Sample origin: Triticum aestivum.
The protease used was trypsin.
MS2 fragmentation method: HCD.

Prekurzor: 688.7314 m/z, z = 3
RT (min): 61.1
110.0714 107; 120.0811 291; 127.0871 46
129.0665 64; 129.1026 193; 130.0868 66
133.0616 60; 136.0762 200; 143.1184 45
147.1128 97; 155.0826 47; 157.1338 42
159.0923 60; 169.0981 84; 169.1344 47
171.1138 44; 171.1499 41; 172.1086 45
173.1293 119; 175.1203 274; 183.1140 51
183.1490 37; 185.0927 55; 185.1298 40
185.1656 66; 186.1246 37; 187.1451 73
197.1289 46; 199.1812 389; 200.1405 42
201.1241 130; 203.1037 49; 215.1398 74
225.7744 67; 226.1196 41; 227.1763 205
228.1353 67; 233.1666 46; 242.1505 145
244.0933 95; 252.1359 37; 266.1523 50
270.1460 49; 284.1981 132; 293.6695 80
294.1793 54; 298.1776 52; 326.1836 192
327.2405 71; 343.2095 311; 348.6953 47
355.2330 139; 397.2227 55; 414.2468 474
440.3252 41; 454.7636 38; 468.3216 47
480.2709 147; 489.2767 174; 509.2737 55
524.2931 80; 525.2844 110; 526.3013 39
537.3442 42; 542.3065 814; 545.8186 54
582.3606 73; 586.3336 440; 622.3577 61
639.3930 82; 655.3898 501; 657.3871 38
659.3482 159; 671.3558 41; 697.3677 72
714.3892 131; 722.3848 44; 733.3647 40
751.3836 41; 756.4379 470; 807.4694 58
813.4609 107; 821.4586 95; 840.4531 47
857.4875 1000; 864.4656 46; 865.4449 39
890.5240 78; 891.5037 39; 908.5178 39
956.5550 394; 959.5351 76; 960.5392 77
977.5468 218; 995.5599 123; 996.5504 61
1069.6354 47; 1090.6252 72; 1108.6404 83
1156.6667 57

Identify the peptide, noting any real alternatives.
LLGALNGPATSLVTTLQAPAR (0.99)

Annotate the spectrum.
int(GP-CO) 127.09
int(GA) 129.07
int(LG-CO) 143.12
int(GP) 155.08
int(AL-CO) 157.13
int(PA) 169.10
int(LG) 171.11
y3 2+ 172.11
int(SL-CO) 173.13
y1 175.12
int(SL-H2O) 183.11
int(TT-H2O) 185.09
int(AL) 185.13
int(TL-CO) 187.15
int(TL-H2O) 197.13
a2 199.18
int(LN-CO) 200.14
int(SL) 201.12
int(TT) 203.10
int(TL) 215.14
int(GPA) 226.12
b2 227.18
int(LN) 228.14
int(LQ) 242.15
int(PAT-H2O) 252.14
int(PAT) 270.15
b3 284.20
y3-NH3 326.18
a4 327.24
y3 343.21
b4 355.23
y4-NH3 397.22
y4 414.25
a5 440.33
b5 468.32
y5-NH3 525.28
y5 542.31
b6 582.36
b7-NH3 622.36
y6 655.39
y7 756.44
b9 807.47
y8-NH3 840.45
y8 857.49
b10-NH3 891.50
b10 908.52
y9 956.56
b11-H2O 977.55
b11 995.56
y10 1069.64
b12-H2O 1090.63
b12 1108.64
y11 1156.67

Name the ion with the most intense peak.
Ion y8 is the peak at m/z 857.4875: the last 8 residues (TTLQAPAR), charge 1+.

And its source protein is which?
Large ribosomal subunit protein uL10c (LOC123092508, A0A3B6ITQ9), residues 176 to 196 (not unique: other genes encoding it, 1).